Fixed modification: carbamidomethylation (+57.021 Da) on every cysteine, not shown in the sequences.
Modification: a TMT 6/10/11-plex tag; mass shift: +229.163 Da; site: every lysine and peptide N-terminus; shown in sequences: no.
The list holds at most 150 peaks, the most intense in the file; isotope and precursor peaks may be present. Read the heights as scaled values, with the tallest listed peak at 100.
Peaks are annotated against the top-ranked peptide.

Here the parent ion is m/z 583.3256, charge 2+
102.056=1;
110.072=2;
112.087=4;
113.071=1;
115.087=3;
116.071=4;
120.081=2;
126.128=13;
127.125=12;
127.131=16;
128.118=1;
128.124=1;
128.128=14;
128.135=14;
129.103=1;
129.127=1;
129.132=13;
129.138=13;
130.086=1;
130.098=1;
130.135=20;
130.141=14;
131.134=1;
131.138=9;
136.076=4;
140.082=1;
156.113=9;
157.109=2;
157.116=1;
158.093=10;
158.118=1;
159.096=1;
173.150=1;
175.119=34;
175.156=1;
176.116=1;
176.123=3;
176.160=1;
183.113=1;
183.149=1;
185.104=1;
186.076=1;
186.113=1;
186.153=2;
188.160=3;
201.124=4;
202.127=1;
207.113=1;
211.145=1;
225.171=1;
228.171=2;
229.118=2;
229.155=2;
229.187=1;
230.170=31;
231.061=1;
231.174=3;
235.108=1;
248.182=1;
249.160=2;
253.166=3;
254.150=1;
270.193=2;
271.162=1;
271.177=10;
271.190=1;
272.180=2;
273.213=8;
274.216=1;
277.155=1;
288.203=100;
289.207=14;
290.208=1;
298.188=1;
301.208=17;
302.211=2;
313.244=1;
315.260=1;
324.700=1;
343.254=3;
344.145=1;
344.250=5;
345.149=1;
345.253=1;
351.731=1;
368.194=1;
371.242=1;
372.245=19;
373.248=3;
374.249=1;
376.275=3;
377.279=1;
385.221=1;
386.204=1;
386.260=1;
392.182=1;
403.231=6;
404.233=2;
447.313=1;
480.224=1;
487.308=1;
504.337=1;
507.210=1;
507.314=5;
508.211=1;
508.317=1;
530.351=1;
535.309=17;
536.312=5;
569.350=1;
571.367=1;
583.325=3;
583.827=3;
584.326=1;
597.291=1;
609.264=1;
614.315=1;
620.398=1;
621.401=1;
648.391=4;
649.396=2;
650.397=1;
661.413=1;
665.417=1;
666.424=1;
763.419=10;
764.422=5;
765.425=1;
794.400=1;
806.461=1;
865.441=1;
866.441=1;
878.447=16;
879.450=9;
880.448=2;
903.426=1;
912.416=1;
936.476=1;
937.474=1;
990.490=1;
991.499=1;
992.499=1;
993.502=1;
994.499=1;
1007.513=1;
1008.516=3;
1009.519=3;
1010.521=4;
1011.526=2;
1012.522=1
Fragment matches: 175.119 y1; 288.203 y2; 403.231 y3; 794.400 y6; 865.441 y7; 301.208 b1; 372.245 b2; 535.309 b3; 648.391 b4; 763.419 b5; 878.447 b6; 157.109 y1-18; 158.093 y1-17; 270.193 y2-18; 271.177 y2-17; 385.221 y3-18; 386.204 y3-17; 614.315 y5-17; 273.213 a1; 344.250 a2; 507.314 a3; 620.398 a4; 583.325 p(2+); 201.124 internal-LD-28; 207.113 internal-AY-28; 229.118 internal-LD; 231.061 internal-DD; 235.108 internal-AY; 249.160 internal-YL-28; 277.155 internal-YL; 344.145 internal-LDD; 392.182 internal-YLD; 507.210 internal-YLDD; 112.087 imm. R-17; 136.076 imm. Y; 230.170 tag ion; 126.128 tag reporter; 127.125 tag reporter; 127.131 tag reporter; 128.124 tag reporter; 128.128 tag reporter; 128.135 tag reporter; 129.127 tag reporter; 129.132 tag reporter; 129.138 tag reporter; 130.135 tag reporter; 130.141 tag reporter; 131.134 tag reporter; 131.138 tag reporter; 159.096 y1-17 iso1; 176.123 y1 iso1; 202.127 internal-LD-28 iso1; 231.174 tag ion iso1; 272.180 y2-17 iso1; 274.216 a1 iso1; 289.207 y2 iso1; 290.208 y2 iso2; 302.211 b1 iso1; 345.149 internal-LDD iso1; 345.253 a2 iso1; 373.248 b2 iso1; 374.249 b2 iso2; 404.233 y3 iso1; 508.317 a3 iso1; 536.312 b3 iso1; 583.827 p(2+) iso1; 584.326 p(2+) iso2; 621.401 a4 iso1; 649.396 b4 iso1; 650.397 b4 iso2; 764.422 b5 iso1; 765.425 b5 iso2; 866.441 y7 iso1; 879.450 b6 iso1; 880.448 b6 iso2
Proposed peptide: AAYLDDLR (confidence 99%)
Modifications: only the fixed ones | Precursor error: +2.1 ppm | Matched intensity: 87% | Protein: Geranylgeranyl transferase type-2 subunit alpha (Rabggta, Q9JHK4)

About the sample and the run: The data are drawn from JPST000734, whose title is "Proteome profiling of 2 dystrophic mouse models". Organism: Mus musculus. Sample conditions: strain: C57BL/6 background; material: tibialis anterior muscle; health: mixed: healthy and Duchenne muscular dystrophy models; time: 80 weeks of age; multiplexed genotypes: wild type, mdx, mdx52 (3 mice each); fraction: IEF fraction 28. Digestion: trypsin. MS/MS on Q Exactive, fragmentation by HCD.